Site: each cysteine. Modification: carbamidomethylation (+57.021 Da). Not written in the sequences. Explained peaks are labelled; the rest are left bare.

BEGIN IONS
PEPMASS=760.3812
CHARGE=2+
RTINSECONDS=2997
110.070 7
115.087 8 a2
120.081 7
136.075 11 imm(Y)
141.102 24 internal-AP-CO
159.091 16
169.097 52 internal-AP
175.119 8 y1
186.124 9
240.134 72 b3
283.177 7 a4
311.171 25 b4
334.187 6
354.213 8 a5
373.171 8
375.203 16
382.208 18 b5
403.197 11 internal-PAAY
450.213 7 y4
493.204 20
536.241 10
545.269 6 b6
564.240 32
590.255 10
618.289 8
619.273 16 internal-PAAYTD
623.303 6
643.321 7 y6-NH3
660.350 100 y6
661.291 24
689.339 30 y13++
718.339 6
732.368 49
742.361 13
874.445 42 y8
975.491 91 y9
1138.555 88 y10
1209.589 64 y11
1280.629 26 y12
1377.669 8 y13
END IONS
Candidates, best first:
  AAPAAYTDVPISGMR | almost certain, 99%
Modified residues: none
Precursor mass error: -1.5 ppm
Cleavages seen: 9 of 14
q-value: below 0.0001
From protein: Acetyltransferase component of pyruvate dehydrogenase complex (SMACR_09047, A0A8S8ZK53)
Taxon: Sordaria macrospora
Observed mass: 1518.748 Da
Residues the ladder does not order: D8-V9, P10-I11, S12-M14

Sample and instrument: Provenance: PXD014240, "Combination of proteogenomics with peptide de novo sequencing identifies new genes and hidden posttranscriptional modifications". The sample comes from Sordaria macrospora. Experimental condition: strain: R19027 (wild type); genotype: wild type; genome: PRJNA391581; material: mycelium; time: 7 days; medium: BMM liquid medium; method: trypsin digestion, pH 8. The protease used was trypsin.